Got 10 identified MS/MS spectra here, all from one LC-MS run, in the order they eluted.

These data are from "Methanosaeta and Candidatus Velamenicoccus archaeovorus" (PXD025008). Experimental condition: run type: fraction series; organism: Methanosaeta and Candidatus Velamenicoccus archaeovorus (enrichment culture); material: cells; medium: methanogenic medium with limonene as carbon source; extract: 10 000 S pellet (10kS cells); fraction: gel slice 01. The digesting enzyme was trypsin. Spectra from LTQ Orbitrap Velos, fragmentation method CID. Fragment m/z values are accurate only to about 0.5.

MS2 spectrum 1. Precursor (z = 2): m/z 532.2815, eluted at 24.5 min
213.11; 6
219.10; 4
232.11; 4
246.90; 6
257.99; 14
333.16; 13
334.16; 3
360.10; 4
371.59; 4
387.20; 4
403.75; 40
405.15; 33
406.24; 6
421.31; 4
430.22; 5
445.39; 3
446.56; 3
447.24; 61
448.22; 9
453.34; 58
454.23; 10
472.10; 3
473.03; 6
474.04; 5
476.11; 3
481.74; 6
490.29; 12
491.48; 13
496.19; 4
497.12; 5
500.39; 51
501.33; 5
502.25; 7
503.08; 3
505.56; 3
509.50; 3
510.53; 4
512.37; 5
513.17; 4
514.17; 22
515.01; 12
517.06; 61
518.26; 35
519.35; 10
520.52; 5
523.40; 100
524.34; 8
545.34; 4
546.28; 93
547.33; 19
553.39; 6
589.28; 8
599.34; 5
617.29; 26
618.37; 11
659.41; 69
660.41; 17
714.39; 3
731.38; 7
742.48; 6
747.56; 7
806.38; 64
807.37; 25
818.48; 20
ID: TGVM[+15.9949]IVNTGR
Match probability: 0.99
Order taken from the database: G9-R10
Marked peaks: 232.11 y2; 333.16 y3; 447.24 y4; 546.28 y5; 659.41 y6; 806.38 y7; 403.75 y7(2+); 453.34 y8(2+); 481.74 y9(2+); 257.99 b3; 405.15 b4; 617.29 b6; 731.38 b7; 430.22 y4-NH3; 387.20 b4-H2O; 599.34 b6-H2O; 714.39 b7-NH3; 490.29 a5; 589.28 a6; 523.40 precursor-H2O(2+); 406.24 b4 M+1; 448.22 y4 M+1; 547.33 y5 M+1; 618.37 b6 M+1; 660.41 y6 M+1; 807.37 y7 M+1

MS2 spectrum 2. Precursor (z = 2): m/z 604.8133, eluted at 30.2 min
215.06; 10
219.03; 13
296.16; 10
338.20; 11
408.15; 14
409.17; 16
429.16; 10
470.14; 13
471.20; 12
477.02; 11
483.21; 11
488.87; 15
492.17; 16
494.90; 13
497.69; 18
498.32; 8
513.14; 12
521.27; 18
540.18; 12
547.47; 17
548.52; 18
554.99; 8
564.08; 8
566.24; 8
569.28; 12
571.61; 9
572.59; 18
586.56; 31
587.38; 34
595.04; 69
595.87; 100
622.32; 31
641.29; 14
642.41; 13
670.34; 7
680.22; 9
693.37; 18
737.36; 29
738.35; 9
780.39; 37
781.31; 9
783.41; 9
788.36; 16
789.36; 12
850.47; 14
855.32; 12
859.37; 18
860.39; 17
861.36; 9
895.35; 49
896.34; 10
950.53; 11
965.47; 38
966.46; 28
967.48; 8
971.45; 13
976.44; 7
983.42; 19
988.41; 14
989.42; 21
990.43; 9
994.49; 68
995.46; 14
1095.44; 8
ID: ITVDSATLM[+15.9949]NK
Match probability: 0.99
Order taken from the database: M9-K11
Marked peaks: 408.15 y3; 521.27 y4; 622.32 y5; 693.37 y6; 780.39 y7; 895.35 y8; 994.49 y9; 1095.44 y10; 548.52 y10(2+); 215.06 b2; 429.16 b4; 587.38 b6; 976.44 y9-H2O; 296.16 b3-H2O; 569.28 b6-H2O; 670.34 b7-H2O; 783.41 b8-H2O; 595.87 precursor-H2O(2+); 781.31 y7 M+1; 896.34 y8 M+1; 995.46 y9 M+1

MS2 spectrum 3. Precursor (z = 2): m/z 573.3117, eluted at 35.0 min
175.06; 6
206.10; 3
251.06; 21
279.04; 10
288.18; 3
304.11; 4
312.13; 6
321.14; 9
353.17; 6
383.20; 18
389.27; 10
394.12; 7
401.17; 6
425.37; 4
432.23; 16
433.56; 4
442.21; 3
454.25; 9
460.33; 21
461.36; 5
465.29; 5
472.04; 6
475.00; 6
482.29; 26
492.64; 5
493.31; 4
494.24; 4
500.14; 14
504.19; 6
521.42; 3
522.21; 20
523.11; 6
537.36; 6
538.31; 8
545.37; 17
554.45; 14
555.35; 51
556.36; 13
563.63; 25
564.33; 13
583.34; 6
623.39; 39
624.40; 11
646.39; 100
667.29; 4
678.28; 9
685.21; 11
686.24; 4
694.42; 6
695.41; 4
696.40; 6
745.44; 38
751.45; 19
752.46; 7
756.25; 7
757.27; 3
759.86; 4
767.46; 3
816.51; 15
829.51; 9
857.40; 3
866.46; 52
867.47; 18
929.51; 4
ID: ESLAVTIQER
Match probability: 0.99
Order taken from the database: E1-S2
Marked peaks: 175.06 y1; 304.11 y2; 432.23 y3; 545.37 y4; 646.39 y5; 745.44 y6; 816.51 y7; 929.51 y8; 465.29 y8(2+); 401.17 b4; 312.13 b3-H2O; 383.20 b4-H2O; 482.29 b5-H2O; 583.34 b6-H2O; 696.40 b7-H2O; 564.33 precursor-H2O(2+)

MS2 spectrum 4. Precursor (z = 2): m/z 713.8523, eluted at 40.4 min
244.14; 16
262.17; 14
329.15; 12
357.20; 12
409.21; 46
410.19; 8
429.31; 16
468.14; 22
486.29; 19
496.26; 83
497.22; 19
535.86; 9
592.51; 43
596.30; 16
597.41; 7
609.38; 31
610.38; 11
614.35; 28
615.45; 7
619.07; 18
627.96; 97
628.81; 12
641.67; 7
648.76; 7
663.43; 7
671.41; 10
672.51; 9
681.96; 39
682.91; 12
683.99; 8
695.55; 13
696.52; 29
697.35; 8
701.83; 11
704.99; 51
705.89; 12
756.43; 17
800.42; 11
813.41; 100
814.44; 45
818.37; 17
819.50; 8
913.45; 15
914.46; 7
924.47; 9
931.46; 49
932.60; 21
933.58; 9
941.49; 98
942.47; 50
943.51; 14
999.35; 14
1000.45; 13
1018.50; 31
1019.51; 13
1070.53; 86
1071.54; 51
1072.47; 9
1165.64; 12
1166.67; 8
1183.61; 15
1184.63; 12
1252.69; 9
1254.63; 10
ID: TAALEQGM[+15.9949]ISFSR
Match probability: 0.99
Order taken from the database: none
Marked peaks: 262.17 y2; 409.21 y3; 496.26 y4; 609.38 y5; 756.43 y6; 813.41 y7; 941.49 y8; 1070.53 y9; 535.86 y9(2+); 1183.61 y10; 592.51 y10(2+); 1254.63 y11; 627.96 y11(2+); 663.43 y12(2+); 244.14 b3; 357.20 b4; 486.29 b5; 614.35 b6; 671.41 b7; 818.37 b8; 931.46 b9; 1018.50 b10; 1165.64 b11; 1252.69 b12; 924.47 y8-NH3; 596.30 b6-H2O; 800.42 b8-H2O; 913.45 b9-H2O; 329.15 a4; 704.99 precursor-H2O(2+); 410.19 y3 M+1; 497.22 y4 M+1; 610.38 y5 M+1; 615.45 b6 M+1; 814.44 y7 M+1; 819.50 b8 M+1; 932.60 b9 M+1; 942.47 y8 M+1; 1019.51 b10 M+1; 1071.54 y9 M+1; 1166.67 b11 M+1; 1184.63 y10 M+1

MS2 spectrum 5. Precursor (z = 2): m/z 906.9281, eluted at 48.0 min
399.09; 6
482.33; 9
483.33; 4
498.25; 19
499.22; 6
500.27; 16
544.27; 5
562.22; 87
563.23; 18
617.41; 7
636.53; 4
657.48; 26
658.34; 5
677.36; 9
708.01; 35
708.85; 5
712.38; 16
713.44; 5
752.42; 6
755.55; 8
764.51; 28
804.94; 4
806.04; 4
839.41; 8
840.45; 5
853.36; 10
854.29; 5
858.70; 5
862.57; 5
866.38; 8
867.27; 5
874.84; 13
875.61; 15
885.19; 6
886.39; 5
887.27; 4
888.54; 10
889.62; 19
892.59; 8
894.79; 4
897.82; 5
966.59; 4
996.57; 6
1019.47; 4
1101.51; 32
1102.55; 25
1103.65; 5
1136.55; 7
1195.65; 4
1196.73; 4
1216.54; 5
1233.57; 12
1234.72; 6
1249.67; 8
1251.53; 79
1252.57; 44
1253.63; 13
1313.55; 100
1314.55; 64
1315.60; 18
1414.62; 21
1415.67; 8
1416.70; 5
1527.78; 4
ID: WVLTPDPTPEDPGNM[+15.9949]K
Match probability: 0.98
Order taken from the database: W1-V2, P7-E10, P12-K16
Marked peaks: 562.22 y5; 677.36 y6; 1101.51 y10; 1216.54 y11; 1313.55 y12; 657.48 y12(2+); 1414.62 y13; 708.01 y13(2+); 1527.78 y14; 764.51 y14(2+); 399.09 b3; 500.27 b4; 712.38 b6; 1136.55 b10; 1251.53 b11; 544.27 y5-H2O; 482.33 b4-H2O; 892.59 b8-H2O; 1233.57 b11-H2O; 563.23 y5 M+1; 713.44 b6 M+1; 1102.55 y10 M+1; 1234.72 b11-H2O M+1; 1252.57 b11 M+1; 1314.55 y12 M+1; 1415.67 y13 M+1

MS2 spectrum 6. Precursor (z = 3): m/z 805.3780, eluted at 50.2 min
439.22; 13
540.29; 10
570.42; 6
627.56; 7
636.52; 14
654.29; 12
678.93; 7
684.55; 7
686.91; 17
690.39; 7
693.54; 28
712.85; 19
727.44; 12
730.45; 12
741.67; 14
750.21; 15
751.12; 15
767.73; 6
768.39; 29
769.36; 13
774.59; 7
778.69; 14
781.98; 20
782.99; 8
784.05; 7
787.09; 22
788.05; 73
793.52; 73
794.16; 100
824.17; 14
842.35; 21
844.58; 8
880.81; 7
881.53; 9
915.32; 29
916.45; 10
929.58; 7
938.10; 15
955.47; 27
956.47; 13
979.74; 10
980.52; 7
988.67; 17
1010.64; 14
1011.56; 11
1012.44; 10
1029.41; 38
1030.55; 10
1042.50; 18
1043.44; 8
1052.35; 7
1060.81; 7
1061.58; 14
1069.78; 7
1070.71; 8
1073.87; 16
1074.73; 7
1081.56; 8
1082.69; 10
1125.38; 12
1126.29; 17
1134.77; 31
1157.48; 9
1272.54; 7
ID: IHFTEVDLSTNQNFNNTYEK
Match probability: 0.99
Order taken from the database: F3-V6, Y18-E19
Marked peaks: 439.22 y3; 540.29 y4; 654.29 y5; 768.39 y6; 915.32 y7; 1029.41 y8; 1157.48 y9; 636.52 y10(2+); 686.91 y11(2+); 730.45 y12(2+); 787.09 y13(2+); 844.58 y14(2+); 1082.69 y18(2+); 767.73 y19(3+); 727.44 b6; 842.35 b7; 955.47 b8; 1042.50 b9; 693.54 b12(2+); 824.17 b14(2+); 880.81 b15(2+); 938.10 b16(2+); 988.67 b17(2+); 1134.77 b19(2+); 750.21 b13(2+) or y6-H2O; 769.36 y6 M+1; 916.45 y7 M+1; 956.47 b8 M+1; 1030.55 y8 M+1; 1043.44 b9 M+1

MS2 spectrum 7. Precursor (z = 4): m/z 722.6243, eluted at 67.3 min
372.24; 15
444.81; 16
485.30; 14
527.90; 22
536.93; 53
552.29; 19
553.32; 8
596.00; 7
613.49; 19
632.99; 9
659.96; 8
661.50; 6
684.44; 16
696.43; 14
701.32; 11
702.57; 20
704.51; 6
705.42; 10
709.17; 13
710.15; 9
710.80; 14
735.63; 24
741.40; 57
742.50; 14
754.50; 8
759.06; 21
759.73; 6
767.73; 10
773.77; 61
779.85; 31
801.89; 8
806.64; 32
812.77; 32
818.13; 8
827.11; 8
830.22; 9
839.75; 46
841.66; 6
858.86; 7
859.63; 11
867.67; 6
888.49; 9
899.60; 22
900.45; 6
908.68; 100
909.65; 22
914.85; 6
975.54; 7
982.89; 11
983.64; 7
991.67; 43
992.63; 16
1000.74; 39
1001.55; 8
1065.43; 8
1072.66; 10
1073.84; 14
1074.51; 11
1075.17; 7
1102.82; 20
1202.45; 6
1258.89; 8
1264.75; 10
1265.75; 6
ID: FSFAVGSSPQVFPHEVVPSFGAQIPQK
Match probability: 0.99
Order taken from the database: F1-A4, G6-S7, P9-V16, P25-K27
Marked peaks: 372.24 y3; 485.30 y4; 613.49 y5; 684.44 y6; 741.40 y7; 888.49 y8; 444.81 y8(2+); 975.54 y9; 1072.66 y10; 536.93 y10(2+); 702.57 y19(3+); 779.85 y22(3+); 812.77 y23(3+); 552.29 b5; 696.43 b7; 858.86 b16(2+); 908.68 b17(2+); 1000.74 b19(2+); 1074.51 b20(2+); 1102.82 b21(2+); 1258.89 b24(2+); 899.60 b17-H2O(2+); 991.67 b19-H2O(2+); 553.32 b5 M+1; 742.50 y7 M+1

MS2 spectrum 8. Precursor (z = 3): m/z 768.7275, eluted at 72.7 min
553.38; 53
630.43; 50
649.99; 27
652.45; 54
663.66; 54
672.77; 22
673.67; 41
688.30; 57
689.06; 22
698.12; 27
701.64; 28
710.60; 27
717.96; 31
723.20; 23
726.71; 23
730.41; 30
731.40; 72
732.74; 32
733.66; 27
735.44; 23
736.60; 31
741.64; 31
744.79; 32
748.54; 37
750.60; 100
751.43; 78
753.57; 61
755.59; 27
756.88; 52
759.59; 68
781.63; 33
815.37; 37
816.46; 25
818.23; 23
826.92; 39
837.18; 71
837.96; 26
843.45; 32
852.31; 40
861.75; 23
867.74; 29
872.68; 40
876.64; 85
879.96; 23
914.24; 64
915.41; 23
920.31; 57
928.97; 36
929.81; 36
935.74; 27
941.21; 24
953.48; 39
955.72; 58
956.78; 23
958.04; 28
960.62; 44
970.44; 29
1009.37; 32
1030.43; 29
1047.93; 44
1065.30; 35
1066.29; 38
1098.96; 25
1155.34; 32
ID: KLDNFLTQPFFTAEVYTNR
Match probability: 0.99
Order taken from the database: K1-L6, T7-Q8, P9-F11, T17-R19
Marked peaks: 553.38 y4; 652.45 y5; 781.63 y6; 852.31 y7; 953.48 y8; 672.77 y11(2+); 731.40 b6; 960.62 b8; 826.92 b14(2+); 876.64 b15(2+); 958.04 b16(2+); 867.74 b15-H2O(2+)

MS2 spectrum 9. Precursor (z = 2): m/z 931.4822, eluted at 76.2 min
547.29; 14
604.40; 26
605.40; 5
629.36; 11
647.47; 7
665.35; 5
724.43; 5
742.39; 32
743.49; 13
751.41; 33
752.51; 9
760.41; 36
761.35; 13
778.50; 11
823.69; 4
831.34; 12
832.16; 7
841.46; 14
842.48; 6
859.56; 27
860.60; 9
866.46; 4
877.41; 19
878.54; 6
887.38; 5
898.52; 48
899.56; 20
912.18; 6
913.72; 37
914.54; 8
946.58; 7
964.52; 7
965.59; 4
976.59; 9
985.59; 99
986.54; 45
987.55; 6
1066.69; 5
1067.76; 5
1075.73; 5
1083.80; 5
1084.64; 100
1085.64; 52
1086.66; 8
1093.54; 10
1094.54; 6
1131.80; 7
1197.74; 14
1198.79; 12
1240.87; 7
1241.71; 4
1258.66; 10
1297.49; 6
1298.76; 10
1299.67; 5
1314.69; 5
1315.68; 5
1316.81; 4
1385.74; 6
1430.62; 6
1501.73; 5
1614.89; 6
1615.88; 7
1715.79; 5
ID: SIFESTIVSFFGDALTK
Match probability: 0.99
Order taken from the database: S1-I2, F3-E4
Marked peaks: 547.29 y5; 604.40 y6; 751.41 y7; 898.52 y8; 985.59 y9; 1084.64 y10; 1197.74 y11; 1298.76 y12; 1385.74 y13; 831.34 y15(2+); 665.35 b6; 778.50 b7; 877.41 b8; 964.52 b9; 1258.66 b11; 1315.68 b12; 1430.62 b13; 1501.73 b14; 1614.89 b15; 1715.79 b16; 1066.69 y10-H2O; 647.47 b6-H2O; 760.41 b7-H2O; 859.56 b8-H2O; 946.58 b9-H2O; 1093.54 b10-H2O; 605.40 y6 M+1; 752.51 y7 M+1; 761.35 b7-H2O M+1; 860.60 b8-H2O M+1; 878.54 b8 M+1; 899.56 y8 M+1; 965.59 b9 M+1; 986.54 y9 M+1; 1085.64 y10 M+1; 1094.54 b10-H2O M+1; 1198.79 y11 M+1; 1299.67 y12 M+1; 1316.81 b12 M+1; 1615.88 b15 M+1

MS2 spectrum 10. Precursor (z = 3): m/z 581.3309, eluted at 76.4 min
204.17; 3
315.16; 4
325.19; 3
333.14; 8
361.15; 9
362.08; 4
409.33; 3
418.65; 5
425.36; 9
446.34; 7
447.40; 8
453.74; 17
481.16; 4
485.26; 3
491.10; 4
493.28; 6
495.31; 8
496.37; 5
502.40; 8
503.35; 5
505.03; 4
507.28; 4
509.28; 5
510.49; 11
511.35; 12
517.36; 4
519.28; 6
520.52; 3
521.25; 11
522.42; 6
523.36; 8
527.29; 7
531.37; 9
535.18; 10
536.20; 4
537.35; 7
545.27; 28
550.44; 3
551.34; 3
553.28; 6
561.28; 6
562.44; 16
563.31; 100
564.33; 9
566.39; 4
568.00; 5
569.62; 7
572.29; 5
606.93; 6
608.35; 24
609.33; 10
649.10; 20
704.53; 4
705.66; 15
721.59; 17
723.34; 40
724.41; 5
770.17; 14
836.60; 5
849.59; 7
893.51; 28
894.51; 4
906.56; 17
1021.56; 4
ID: NPLGIILQGINYLEGK
Match probability: 0.99
Order taken from the database: N1-L3, G4-I5, G15-K16
Marked peaks: 204.17 y2; 333.14 y3; 446.34 y4; 609.33 y5; 723.34 y6; 836.60 y7; 893.51 y8; 447.40 y8(2+); 1021.56 y9; 511.35 y9(2+); 325.19 b3; 495.31 b5; 608.35 b6; 721.59 b7; 849.59 b8; 425.36 b8(2+); 906.56 b9; 453.74 b9(2+); 510.49 b10(2+); 649.10 b12(2+); 705.66 b13(2+); 770.17 b14(2+); 315.16 y3-H2O; 502.40 y9-H2O(2+); 704.53 b7-NH3; 724.41 y6 M+1; 894.51 y8 M+1